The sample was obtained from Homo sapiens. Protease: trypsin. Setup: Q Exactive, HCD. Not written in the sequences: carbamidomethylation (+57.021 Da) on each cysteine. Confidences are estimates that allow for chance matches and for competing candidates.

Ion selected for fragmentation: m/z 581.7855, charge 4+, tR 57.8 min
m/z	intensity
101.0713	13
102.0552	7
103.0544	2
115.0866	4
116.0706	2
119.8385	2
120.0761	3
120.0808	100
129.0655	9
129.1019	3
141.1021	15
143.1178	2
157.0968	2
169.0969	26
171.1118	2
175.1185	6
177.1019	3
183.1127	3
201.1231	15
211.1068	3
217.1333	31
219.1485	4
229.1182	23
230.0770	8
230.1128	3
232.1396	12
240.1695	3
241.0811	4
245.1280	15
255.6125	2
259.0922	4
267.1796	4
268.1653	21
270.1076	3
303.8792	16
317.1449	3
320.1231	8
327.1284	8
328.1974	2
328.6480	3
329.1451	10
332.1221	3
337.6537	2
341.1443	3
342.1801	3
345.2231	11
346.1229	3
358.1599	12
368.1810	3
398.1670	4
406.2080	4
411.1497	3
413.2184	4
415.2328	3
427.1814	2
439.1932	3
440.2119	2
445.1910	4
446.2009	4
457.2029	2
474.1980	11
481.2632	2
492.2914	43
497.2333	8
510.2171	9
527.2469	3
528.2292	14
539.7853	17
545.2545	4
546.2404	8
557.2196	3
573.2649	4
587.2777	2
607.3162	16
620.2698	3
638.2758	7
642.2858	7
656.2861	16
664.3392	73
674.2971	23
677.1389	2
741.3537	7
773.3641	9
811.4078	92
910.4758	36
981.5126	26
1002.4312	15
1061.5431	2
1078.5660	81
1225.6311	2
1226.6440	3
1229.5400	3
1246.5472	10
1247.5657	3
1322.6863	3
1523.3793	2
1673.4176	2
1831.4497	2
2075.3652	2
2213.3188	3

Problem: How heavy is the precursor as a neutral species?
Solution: 2323.113 Da [(m/z − 1.00728) × 4].

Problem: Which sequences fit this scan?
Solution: VEESTQVGGDPFPAVFGDFLGR (0.99)

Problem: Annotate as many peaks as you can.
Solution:
imm(F)	120.08
y7+	811.41
y10+	1078.57
y6+	664.34
y4+	492.29
y8+	910.48
internal PF-CO	217.13
internal PA	169.10
y9+	981.51
b6+	674.30
b2+	229.12
internal PAV	268.17
y10++	539.79
y5+	607.32
b6-H2O+	656.29
b10+	1002.43
a2+	201.12
internal PF	245.13
internal PA-CO	141.10
b5-H2O+	528.23
imm(Q)	101.07
b3+	358.16
y2+	232.14
y3+	345.22
internal VGGD	329.15
b12+	1246.55
b7+	773.36
internal GGD	230.08
internal GGDP	327.13
b5+	546.24
internal FGD	320.12
imm(E)	102.06
y1+	175.12
internal PFPA	413.22
internal EE-H2O	241.08
internal EE	259.09
b4+	445.19
y7++	406.21
internal VG-CO	129.10
internal TQ	230.11
internal EES	346.12
y12+	1322.69
internal FPAV	415.23
internal PFP	342.18
internal STQ	317.14
b2-H2O+	211.11
internal GDP	270.11
y11+ M+1	1226.64
internal VG	157.10
y11+	1225.63
internal AV-CO	143.12
internal AV	171.11
internal PAVFGD	587.28
b4-H2O+	427.18
y10-NH3+	1061.54
y3-NH3+	328.20

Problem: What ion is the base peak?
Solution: m/z 120.0808 represents imm(F), namely the immonium ion of phenylalanine.